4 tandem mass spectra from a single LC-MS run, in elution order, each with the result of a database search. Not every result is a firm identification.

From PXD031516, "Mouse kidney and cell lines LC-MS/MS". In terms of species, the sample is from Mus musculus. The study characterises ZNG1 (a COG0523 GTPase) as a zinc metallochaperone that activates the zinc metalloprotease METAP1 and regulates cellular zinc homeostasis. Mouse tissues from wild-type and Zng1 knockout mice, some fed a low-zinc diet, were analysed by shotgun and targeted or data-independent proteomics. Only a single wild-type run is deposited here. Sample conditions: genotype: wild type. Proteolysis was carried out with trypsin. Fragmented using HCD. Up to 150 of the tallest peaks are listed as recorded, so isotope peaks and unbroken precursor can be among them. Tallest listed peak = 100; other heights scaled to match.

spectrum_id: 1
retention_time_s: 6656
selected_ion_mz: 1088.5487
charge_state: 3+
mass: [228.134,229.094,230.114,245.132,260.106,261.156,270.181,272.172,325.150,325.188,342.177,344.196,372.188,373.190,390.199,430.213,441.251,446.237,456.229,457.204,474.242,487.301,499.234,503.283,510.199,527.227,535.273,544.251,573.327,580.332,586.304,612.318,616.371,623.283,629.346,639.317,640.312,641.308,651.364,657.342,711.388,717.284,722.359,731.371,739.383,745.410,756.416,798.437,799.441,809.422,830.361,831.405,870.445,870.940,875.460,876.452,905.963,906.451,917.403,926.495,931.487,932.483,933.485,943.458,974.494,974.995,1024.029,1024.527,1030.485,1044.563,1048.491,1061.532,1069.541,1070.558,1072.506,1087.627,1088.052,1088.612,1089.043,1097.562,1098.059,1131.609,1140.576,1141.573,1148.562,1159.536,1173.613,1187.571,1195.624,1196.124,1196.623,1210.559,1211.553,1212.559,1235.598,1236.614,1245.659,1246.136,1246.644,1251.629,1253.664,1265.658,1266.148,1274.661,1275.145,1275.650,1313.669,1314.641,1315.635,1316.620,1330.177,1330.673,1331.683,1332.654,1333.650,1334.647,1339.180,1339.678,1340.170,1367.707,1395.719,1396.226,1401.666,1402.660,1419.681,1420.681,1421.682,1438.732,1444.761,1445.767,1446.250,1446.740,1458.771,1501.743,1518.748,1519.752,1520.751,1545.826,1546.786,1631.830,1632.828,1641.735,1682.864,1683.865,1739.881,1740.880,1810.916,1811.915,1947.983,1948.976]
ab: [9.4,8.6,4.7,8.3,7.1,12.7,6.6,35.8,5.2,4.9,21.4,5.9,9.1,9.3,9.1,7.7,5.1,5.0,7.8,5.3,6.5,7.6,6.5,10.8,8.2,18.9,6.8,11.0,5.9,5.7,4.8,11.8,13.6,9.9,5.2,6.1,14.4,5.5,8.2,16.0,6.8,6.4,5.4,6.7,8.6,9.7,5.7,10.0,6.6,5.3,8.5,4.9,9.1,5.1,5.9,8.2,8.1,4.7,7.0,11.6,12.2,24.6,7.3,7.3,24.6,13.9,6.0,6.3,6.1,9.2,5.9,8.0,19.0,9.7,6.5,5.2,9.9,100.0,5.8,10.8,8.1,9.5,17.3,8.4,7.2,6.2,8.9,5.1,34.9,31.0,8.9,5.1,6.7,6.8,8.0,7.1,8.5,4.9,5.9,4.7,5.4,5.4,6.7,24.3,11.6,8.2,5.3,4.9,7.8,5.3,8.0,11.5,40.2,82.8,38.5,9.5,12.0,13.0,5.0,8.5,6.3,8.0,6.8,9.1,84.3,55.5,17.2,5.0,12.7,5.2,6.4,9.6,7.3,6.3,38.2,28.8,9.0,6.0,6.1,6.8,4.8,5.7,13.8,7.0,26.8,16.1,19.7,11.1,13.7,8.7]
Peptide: LMQTLEGTPVFVHAGPFANIAHGNSSIIADR 90%
Peak labels:
245.132	b(2)
344.196	int. PVF
373.190	b(3)
430.213	int. PFAN
446.237	int. FANI
456.229	b(4)-H2O
474.242	b(4)
535.273	y(10) 2+
651.364	int. PVFVHA
870.445	y(17) 2+
870.940	y(17) 2+ isotope
875.460	y(8)
905.963	y(18) 2+
932.483	y(9)
933.485	y(9) isotope
974.494	y(19) 2+
974.995	y(19) 2+ isotope
1024.029	y(20) 2+
1024.527	y(20) 2+ isotope
1069.541	y(10)
1070.558	b(10)
1097.562	y(21) 2+
1098.059	y(21) 2+ isotope
1140.576	y(11)
1141.573	y(11) isotope
1195.624	y(23) 2+
1196.124	y(23) 2+ isotope
1196.623	y(23) 2+ 2nd isotope
1246.136	y(24) 2+
1246.644	y(24) 2+ isotope
1253.664	y(12)
1265.658	y(25)-H2O 2+
1274.661	y(25) 2+
1367.707	y(13)
1395.719	b(27) 2+
1396.226	b(27) 2+ isotope
1438.732	y(14)
1446.250	y(28) 2+
1446.740	y(28) 2+ isotope
1682.864	y(16)
1683.865	y(16) isotope
1739.881	y(17)
1740.880	y(17) isotope
1810.916	y(18)
1811.915	y(18) isotope
1947.983	y(19)
1948.976	y(19) isotope

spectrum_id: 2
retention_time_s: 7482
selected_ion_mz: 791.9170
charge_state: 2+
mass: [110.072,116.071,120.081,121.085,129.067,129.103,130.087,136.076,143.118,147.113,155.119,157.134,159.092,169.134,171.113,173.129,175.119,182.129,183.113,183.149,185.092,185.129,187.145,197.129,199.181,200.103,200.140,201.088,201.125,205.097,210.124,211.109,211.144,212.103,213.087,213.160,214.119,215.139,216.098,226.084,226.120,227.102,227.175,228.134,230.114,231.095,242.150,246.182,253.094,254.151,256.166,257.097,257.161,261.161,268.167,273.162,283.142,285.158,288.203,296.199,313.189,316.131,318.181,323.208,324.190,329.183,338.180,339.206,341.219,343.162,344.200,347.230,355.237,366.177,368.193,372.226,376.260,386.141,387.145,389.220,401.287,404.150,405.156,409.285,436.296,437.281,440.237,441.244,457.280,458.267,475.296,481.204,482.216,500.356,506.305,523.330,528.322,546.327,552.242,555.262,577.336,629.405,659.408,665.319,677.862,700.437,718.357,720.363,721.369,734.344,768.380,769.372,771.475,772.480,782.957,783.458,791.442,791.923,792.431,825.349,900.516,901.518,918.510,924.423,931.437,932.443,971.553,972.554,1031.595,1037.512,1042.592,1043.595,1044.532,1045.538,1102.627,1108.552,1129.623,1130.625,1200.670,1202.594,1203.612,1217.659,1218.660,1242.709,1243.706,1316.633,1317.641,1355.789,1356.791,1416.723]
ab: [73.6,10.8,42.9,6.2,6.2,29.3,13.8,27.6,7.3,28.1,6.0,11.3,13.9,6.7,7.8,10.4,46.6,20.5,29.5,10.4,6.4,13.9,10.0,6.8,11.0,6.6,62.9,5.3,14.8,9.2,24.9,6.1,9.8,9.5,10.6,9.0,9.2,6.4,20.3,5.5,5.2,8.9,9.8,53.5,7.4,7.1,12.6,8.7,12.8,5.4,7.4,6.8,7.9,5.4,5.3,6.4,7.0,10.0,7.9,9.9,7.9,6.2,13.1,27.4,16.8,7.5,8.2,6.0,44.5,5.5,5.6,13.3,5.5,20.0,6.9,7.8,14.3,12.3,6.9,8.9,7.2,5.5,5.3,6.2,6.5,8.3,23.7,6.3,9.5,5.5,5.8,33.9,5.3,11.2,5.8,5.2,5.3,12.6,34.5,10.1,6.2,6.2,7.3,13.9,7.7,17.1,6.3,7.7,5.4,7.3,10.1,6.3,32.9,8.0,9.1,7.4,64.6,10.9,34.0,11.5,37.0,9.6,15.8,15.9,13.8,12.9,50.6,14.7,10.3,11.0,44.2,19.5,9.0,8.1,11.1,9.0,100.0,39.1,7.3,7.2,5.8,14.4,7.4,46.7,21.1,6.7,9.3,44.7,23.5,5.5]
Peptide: (+27.99)-SLHDALC(+57.02)VLAQTVK 60%; else S(+27.99)LHDALC(+57.02)VLAQTVK 10%
Peak labels, taking the likeliest candidate:
110.072	Imm-H
129.103	y(1)-H2O
130.087	y(1)-NH3
147.113	y(1)
201.125	a(2)
211.109	b(2)-H2O
246.182	y(2)
313.189	int. LAQ
329.183	int. QTV
338.180	a(3)
347.230	y(3)
366.177	b(3)
457.280	y(4)-H2O
458.267	y(4)-NH3
481.204	b(4)
528.322	y(5)-H2O
546.327	y(5)
552.242	b(5)
659.408	y(6)
665.319	b(6)
677.862	y(12) 2+
825.349	b(7)
918.510	y(8)
924.423	b(8)
1031.595	y(9)
1037.512	b(9)
1102.627	y(10)
1108.552	b(10)
1217.659	y(11)
1218.660	y(11) isotope

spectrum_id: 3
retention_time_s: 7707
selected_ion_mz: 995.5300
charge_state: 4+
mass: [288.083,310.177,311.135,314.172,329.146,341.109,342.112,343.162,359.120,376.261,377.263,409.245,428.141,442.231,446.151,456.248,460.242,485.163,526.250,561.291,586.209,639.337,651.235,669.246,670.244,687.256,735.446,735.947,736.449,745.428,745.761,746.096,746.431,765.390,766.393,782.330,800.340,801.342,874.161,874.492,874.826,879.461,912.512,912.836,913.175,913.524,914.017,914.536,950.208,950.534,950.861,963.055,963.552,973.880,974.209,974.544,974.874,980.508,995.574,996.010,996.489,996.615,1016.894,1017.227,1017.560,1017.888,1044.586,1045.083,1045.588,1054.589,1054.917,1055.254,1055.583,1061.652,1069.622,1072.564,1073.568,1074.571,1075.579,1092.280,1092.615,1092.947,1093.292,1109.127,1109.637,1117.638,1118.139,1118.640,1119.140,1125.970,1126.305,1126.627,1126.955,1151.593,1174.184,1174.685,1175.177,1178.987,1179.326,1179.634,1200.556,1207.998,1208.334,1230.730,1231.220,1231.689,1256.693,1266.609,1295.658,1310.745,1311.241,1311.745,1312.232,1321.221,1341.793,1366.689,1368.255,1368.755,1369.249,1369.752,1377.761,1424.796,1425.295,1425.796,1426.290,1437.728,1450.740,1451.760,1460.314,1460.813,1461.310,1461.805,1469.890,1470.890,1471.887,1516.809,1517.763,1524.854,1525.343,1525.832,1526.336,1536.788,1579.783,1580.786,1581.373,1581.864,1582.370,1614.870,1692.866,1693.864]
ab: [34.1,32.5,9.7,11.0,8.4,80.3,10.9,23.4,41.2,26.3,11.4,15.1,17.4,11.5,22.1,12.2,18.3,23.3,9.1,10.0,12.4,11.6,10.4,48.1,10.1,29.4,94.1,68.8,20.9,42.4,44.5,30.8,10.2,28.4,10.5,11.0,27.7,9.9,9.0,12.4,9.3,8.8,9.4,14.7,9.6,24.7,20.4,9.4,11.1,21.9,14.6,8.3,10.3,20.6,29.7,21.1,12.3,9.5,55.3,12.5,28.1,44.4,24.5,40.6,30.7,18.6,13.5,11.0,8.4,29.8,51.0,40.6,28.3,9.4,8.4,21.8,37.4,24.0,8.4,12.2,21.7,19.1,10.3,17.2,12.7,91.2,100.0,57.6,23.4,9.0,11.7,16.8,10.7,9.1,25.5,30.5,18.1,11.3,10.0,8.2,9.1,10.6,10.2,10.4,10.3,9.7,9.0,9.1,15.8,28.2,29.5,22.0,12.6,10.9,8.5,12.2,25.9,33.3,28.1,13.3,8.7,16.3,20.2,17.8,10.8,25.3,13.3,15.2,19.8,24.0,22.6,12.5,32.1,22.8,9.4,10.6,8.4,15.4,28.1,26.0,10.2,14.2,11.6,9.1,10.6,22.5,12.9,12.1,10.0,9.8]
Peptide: (+27.99)-DGSASGTTLLEALDC(+57.02)ILPPTRPTDKPLRLPLQDVYK 90%
Peak labels:
288.083	b(3)
310.177	y(2)
314.172	int. LEA
341.109	b(4)-H2O
342.112	b(4)-H2O isotope
343.162	int. QDV
359.120	b(4)
409.245	y(3)
428.141	b(5)-H2O
442.231	int. PTDK
446.151	b(5)
456.248	int. LQDV
485.163	b(6)-H2O
586.209	b(7)-H2O
687.256	b(8)-H2O
735.446	y(12) 2+
735.947	y(12) 2+ isotope
736.449	y(12) 2+ 2nd isotope
745.428	y(19) 3+
745.761	y(19) 3+ isotope
746.096	y(19) 3+ 2nd isotope
746.431	y(19) 3+ 3rd isotope
800.340	b(9)-H2O
801.342	b(9)-H2O isotope
874.161	y(22) 3+
874.492	y(22) 3+ isotope
874.826	y(22) 3+ 2nd isotope
912.512	y(23) 3+
950.208	y(24) 3+
950.534	y(24) 3+ isotope
950.861	y(24) 3+ 2nd isotope
973.880	y(25) 3+
974.209	y(25) 3+ isotope
974.544	y(25) 3+ 2nd isotope
974.874	y(25) 3+ 3rd isotope
1016.894	y(26) 3+
1017.227	y(26) 3+ isotope
1017.560	y(26) 3+ 2nd isotope
1017.888	y(26) 3+ 3rd isotope
1054.589	y(27) 3+
1054.917	y(27) 3+ isotope
1055.254	y(27) 3+ 2nd isotope
1055.583	y(27) 3+ 3rd isotope
1092.280	y(28) 3+
1092.615	y(28) 3+ isotope
1092.947	y(28) 3+ 2nd isotope
1109.127	y(19)-NH3 2+
1109.637	y(19)-NH3 2+ isotope
1117.638	y(19) 2+
1118.139	y(19) 2+ isotope
1118.640	y(19) 2+ 2nd isotope
1119.140	y(19) 2+ 3rd isotope
1125.970	y(29) 3+
1126.305	y(29) 3+ isotope
1174.184	y(20) 2+
1174.685	y(20) 2+ isotope
1175.177	y(20) 2+ 2nd isotope
1230.730	y(21) 2+
1310.745	y(22) 2+
1311.241	y(22) 2+ isotope
1311.745	y(22) 2+ 2nd isotope
1341.793	y(11)
1368.255	y(23) 2+
1368.755	y(23) 2+ isotope
1369.249	y(23) 2+ 2nd isotope
1369.752	y(23) 2+ 3rd isotope
1424.796	y(24) 2+
1425.295	y(24) 2+ isotope
1425.796	y(24) 2+ 2nd isotope
1426.290	y(24) 2+ 3rd isotope
1460.314	y(25) 2+
1460.813	y(25) 2+ isotope
1461.310	y(25) 2+ 2nd isotope
1461.805	y(25) 2+ 3rd isotope
1469.890	y(12)
1470.890	y(12) isotope
1471.887	y(12) 2nd isotope
1524.854	y(26) 2+
1525.343	y(26) 2+ isotope
1525.832	y(26) 2+ 2nd isotope
1526.336	y(26) 2+ 3rd isotope
1581.373	y(27) 2+
1581.864	y(27) 2+ isotope
1582.370	y(27) 2+ 2nd isotope

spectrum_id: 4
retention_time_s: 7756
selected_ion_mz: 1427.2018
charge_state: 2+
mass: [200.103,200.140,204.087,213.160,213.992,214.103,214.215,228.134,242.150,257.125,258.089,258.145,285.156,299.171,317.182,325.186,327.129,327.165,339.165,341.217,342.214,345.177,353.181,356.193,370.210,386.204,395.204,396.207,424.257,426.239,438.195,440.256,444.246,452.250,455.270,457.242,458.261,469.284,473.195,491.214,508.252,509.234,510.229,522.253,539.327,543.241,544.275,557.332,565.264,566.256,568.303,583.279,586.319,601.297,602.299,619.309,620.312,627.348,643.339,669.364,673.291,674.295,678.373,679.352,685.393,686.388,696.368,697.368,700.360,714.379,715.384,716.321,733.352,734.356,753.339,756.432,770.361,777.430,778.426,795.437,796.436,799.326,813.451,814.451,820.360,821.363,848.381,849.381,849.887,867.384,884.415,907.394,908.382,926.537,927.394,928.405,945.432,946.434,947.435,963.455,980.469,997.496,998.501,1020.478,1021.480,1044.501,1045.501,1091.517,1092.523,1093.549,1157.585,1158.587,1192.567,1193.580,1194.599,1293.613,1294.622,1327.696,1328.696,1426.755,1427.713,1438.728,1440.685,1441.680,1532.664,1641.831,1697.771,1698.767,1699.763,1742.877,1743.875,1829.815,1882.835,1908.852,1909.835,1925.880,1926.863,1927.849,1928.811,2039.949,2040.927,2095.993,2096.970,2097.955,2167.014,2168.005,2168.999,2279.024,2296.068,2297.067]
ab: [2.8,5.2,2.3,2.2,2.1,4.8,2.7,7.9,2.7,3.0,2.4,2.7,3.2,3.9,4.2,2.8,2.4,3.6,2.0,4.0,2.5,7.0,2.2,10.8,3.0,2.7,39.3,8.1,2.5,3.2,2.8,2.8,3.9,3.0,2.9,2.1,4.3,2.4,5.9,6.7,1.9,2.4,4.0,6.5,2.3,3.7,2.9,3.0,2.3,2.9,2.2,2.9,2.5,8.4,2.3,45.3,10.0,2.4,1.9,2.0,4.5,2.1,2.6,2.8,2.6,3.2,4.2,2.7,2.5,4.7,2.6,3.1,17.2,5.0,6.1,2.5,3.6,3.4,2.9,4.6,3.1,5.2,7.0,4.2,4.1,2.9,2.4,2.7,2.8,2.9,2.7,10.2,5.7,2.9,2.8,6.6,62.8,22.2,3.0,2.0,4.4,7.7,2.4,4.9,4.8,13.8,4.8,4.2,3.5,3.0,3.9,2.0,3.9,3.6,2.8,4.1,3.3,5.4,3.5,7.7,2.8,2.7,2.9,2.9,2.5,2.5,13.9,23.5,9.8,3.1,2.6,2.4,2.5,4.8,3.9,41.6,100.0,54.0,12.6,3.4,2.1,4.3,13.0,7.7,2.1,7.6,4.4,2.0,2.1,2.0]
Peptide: VISTGVQAGIPMPC(+57.02)FTTALSFYDGYR isolated at M+2 99%
Peak labels:
213.160	b(2)
242.150	int. AGI
257.125	int. QAG
258.145	int. TGV
285.156	int. GVQ
299.171	int. VQA
345.177	int. STGV
356.193	int. GVQA
370.210	int. QAGI
386.204	int. TGVQ
395.204	y(3)
396.207	y(3) isotope
440.256	b(5)-H2O
458.261	b(5)
510.229	y(4)
539.327	b(6)-H2O
557.332	b(6)
673.291	y(5)
674.295	y(5) isotope
685.393	b(7)
756.432	b(8)
795.437	b(9)-H2O
796.436	b(9)-H2O isotope
813.451	b(9)
814.451	b(9) isotope
820.360	y(6)
821.363	y(6) isotope
849.381	y(14) 2+
849.887	y(14) 2+ isotope
907.394	y(7)
926.537	b(10)
1020.478	y(8)
1021.480	y(8) isotope
1091.517	y(9)
1092.523	y(9) isotope
1192.567	y(10)
1193.580	y(10) isotope
1293.613	y(11)
1294.622	y(11) isotope
1440.685	y(12)
1441.680	y(12) isotope
1641.831	b(16)-H2O
1697.771	y(14)
1698.767	y(14) isotope
1699.763	y(14) 2nd isotope
1742.877	b(17)-H2O
1743.875	b(17)-H2O isotope
1908.852	y(16)-NH3
1925.880	y(16)
2095.993	y(18)
2167.014	y(19)
2168.005	y(19) isotope
2168.999	y(19) 2nd isotope